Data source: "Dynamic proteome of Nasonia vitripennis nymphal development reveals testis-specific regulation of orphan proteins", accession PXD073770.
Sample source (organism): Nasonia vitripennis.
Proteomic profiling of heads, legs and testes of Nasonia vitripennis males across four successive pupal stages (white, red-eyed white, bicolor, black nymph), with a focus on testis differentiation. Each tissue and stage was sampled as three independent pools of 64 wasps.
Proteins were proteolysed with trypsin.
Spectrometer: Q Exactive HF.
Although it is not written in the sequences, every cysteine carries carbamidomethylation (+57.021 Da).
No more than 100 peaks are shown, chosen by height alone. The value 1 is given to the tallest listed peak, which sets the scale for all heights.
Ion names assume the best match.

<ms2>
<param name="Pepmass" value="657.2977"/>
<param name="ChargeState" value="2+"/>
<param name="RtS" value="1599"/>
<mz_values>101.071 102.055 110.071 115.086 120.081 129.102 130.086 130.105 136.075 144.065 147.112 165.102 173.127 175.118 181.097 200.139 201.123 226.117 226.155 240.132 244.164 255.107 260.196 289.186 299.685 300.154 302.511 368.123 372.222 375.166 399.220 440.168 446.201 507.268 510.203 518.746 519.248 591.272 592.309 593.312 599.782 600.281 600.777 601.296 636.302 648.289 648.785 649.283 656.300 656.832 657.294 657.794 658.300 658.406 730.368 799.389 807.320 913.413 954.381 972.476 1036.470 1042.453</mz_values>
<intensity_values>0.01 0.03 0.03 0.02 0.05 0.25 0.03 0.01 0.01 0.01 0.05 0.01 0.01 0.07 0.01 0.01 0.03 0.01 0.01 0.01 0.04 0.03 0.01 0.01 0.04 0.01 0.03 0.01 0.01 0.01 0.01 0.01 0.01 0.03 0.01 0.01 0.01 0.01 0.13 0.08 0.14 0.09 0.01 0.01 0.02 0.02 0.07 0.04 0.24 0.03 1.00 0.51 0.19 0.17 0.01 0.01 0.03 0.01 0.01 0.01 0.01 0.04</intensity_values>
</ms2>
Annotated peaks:
175.118  y1 +R
507.268  y4 +FNA
636.302  y5 +E
913.413  y7 +NY
1042.453  y8 +E
599.782  y9^2 +R
807.320  b6
954.381  b7 +F
591.272  y9-NH3^2
255.107  b2-NH3
648.289  parent-H2O^2
648.785  parent-NH3^2
657.294  parent^2
102.055  E immonium
120.081  F immonium
136.075  Y immonium
600.281  y9^2 M+1
649.283  parent-NH3^2 M+1
657.794  parent^2 M+1
658.300  parent^2 M+2
First choice: DRENYEFNAR
ID confidence: 99%
Mods: none
Chemical formula: C55H80N18O20
Calculated mass: 1312.5796 Da
Precursor error: +0.9 ppm
Matched intensity: 62%
Bond coverage: 7 of 9
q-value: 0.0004
Stretches of unproven order: N4-Y5, N8-A9